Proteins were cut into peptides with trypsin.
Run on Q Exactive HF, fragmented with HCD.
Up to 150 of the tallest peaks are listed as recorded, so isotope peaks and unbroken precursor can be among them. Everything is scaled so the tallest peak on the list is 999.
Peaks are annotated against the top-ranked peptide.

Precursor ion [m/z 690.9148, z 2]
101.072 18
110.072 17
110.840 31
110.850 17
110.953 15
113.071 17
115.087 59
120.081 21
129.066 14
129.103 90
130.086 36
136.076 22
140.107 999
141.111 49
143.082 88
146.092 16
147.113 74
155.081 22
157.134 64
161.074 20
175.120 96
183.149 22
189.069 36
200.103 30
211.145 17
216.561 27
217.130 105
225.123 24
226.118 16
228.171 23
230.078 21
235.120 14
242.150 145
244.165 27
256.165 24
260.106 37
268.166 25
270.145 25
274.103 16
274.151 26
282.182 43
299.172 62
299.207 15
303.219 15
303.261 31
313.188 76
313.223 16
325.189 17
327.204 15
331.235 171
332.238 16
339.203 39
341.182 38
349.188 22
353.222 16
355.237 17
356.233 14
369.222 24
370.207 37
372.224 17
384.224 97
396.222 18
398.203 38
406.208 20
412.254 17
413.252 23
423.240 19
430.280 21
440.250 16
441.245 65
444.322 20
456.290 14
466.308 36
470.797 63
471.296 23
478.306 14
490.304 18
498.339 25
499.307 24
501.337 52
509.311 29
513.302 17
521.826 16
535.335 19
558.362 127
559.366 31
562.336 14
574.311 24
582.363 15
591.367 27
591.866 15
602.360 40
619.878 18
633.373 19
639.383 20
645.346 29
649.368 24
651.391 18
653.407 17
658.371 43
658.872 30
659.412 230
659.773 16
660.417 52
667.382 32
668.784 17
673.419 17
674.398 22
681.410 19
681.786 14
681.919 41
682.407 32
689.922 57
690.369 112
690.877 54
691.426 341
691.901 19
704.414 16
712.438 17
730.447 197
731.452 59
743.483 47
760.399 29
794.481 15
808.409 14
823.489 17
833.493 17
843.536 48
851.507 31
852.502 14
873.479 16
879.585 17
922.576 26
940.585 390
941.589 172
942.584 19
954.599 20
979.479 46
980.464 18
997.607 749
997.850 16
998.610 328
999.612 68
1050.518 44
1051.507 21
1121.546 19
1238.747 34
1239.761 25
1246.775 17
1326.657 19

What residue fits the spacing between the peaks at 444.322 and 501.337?
A difference of 57.015 is observed; it matches glycine (G), residue mass 57.021.

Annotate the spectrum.
ion	m/z
y10	997.607
y9	940.585
y10 iso1	998.610
y6	659.412
y7	730.447
y9 iso1	941.589
y2	331.235
int(GK[Propionyl])	242.150
y5	558.362
b4	384.224
y1-H2O	129.103
b2	143.082
int(AGK[Propionyl])	313.188
y1	147.113
y10 iso2	999.612
b5	441.245
y9^2	470.797
int(GK[Propionyl]G)	299.172
a2	115.087
y7 iso1	731.452
y6 iso1	660.417
y4	501.337
y8	843.536
int(PLA)	282.182
int(K[Propionyl]GP)	339.203
int(AGK[Propionyl]G)	370.207
y1-NH3	130.086
y12	1238.747
precursor-NH3^2	682.407
y5 iso1	559.366
b3	200.103
y11^2	591.367
y9-H2O	922.576
y12 iso1	1239.761
int(GPL)	268.166
y10^2	499.307
y9^2 iso1	471.296
a5	413.252
int(PL-CO)	183.149
int(GP)	155.081
y3	444.322
b5-H2O	423.240
y9 iso2	942.584
b7-H2O	633.373
int(AG-CO)	101.072
int(GK[Propionyl]GP)	396.222
y10-H2O^2	490.304
y12^2	619.878
int(GGIK[Propionyl])	412.254
y7-H2O	712.438
int(PL)	211.145
int(GIK[Propionyl])	355.237
y2-H2O	313.223
y2 iso1	332.238
int(PLATG)	440.250
b8-H2O	704.414
y11-H2O^2	582.363
y11^2 iso1	591.866
int(AG)	129.066
a4	356.233

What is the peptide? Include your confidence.
AAGK[Propionyl]GPLATGGIK[Propionyl]K, 90%

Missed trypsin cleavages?
No.

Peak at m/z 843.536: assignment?
The ion at m/z 843.536 is y8, corresponding to the last 8 residues (LATGGIKK), charge 1+.

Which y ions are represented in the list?
y1, y2, y3, y4, y5, y6, y7, y8, y9, y10, y11 and y12.